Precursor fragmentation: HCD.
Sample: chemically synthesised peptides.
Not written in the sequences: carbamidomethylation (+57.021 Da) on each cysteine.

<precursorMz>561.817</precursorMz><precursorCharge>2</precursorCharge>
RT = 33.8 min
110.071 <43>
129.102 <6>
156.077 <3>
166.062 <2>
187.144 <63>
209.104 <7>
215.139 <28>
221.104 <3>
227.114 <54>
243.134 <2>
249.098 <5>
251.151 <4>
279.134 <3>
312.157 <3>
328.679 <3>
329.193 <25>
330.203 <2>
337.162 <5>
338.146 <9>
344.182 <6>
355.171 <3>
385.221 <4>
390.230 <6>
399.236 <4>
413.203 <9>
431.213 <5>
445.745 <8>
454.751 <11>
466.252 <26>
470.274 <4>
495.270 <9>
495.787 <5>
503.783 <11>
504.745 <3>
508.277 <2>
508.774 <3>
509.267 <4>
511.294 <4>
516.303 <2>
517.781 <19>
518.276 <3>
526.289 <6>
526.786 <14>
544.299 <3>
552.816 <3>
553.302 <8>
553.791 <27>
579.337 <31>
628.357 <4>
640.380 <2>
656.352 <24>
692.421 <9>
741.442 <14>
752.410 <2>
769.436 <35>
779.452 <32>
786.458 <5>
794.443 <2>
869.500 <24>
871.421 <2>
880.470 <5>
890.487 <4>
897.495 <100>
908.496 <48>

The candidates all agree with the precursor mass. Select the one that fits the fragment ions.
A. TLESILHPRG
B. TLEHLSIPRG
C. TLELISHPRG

Answer A: TLESILHPRG. Matches (b and y ions) = 14 for A, 9 for B and 10 for C.

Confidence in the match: 99%
Annotation:
- immonium H, 110.071
- a_2, 187.144
- b_2, 215.139
- int LE, 243.134
- int LH, 251.151
- y_3, 329.193
- b_3, 344.182
- y_7^2, 390.230
- b_4-H2O, 413.203
- b_4, 431.213
- y_8-H2O^2, 445.745
- y_8^2, 454.751
- y_4, 466.252
- y_9^2, 511.294
- a_5, 516.303
- b_5-H2O, 526.289
- b_5, 544.299
- precursor-H2O^2, 552.816
- precursor-NH3^2, 553.302
- y_5, 579.337
- y_6, 692.421
- y_7, 779.452
- b_7, 794.443
- y_8-H2O, 890.487
- y_8, 908.496